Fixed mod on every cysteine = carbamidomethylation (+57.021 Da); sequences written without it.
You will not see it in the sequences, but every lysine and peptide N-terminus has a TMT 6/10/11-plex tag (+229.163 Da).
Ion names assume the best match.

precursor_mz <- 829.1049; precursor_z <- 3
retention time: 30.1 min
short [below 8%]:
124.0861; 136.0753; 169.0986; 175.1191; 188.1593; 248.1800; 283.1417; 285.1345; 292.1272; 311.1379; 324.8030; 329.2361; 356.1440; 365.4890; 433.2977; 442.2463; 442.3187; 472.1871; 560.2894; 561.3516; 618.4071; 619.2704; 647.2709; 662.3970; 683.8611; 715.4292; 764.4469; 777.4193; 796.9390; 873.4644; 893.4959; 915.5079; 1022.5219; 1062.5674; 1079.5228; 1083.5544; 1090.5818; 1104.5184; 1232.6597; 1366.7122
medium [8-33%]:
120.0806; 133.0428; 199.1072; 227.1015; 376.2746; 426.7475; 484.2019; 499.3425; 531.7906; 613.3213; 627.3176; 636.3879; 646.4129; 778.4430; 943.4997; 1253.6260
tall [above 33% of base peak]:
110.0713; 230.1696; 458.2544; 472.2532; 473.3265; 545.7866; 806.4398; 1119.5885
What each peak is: y1 +K = 376.2746, y2 +P = 473.3265, y3 +Y = 636.3879, y4 +Q = 764.4469, y5 +E = 893.4959, y6 +E = 1022.5219, y7 +P = 1119.5885, y7 2+ = 560.2894, y8 +L = 1232.6597, b1 +V = 329.2361, b2 +L = 442.3187, b3 +G = 499.3425, b4 +F = 646.4129, b5 +C = 806.4398, b6 +H = 943.4997, b6 2+ = 472.2532, b7 2+ +F = 545.7866, b8 +Y = 1253.6260, b8 2+ = 627.3176, b9 +L = 1366.7122, b9 2+ = 683.8611, a5 = 778.4430, a6 = 915.5079, int(PE-CO) = 199.1072, int(PE) = 227.1015, int(FY-CO) = 283.1417, int(HF) = 285.1345, int(QY) = 292.1272, int(FY) = 311.1379, int(PEE) = 356.1440, int(PEEQ) = 484.2019, immonium H = 110.0713, immonium F = 120.0806, immonium C(cam) = 133.0428, immonium Y = 136.0753, tag ion = 230.1696
Rank 1: VLGFCHFYLPEEQYPK - secure, 99%
Modified residues: only the fixed ones | Molecular formula: C113[13C]8H175N23[15N]2O29S | Mass error: +0.5 ppm | Explained intensity: 79% | Backbone bonds with an ion: 15 of 15 | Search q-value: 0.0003 | Protein's organism: Gallus gallus | Neutral mass: 2484.293 Da | Residues the ladder does not order: none

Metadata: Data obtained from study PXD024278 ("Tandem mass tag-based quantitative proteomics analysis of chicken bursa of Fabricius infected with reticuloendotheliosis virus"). The sample is from Gallus gallus. Recorded for this sample: strain: specific-pathogen-free chicken; material: bursa of Fabricius; fraction: 8. Protease for the digest: trypsin. Note that the data were acquired on Q Exactive Plus with HCD fragmentation.